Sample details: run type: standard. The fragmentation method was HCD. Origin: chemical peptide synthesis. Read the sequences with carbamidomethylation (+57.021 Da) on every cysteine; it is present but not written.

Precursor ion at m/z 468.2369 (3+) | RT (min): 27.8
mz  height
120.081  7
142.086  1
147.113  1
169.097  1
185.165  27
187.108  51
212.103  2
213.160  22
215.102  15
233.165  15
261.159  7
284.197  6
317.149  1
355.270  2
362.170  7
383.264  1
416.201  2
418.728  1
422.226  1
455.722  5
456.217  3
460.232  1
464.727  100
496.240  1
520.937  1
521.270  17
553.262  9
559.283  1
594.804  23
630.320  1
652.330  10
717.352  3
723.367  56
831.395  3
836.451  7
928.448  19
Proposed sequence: DVFLPNSAHSTSK
Estimated confidence: 99%
PTMs: none | Calculated mass: 1401.6888 Da | Mass error: +0.0 ppm | Explained intensity: 66% | Backbone bonds with an ion: 9 of 12
Labelled peaks: immonium F 120.081 | y1 147.113 | a2 187.108 | PN internal 212.103 | b2 215.102 | FL-CO internal 233.165 | FL internal 261.159 | b3 362.170 | y8(2+) 416.201 | y4 422.226 | y9-H2O(2+) 455.722 | y9-NH3(2+) 456.217 | y9(2+) 464.727 | y10(2+) 521.270 | y5 559.283 | y11(2+) 594.804 | y6 630.320 | y7 717.352 | y8 831.395 | y9 928.448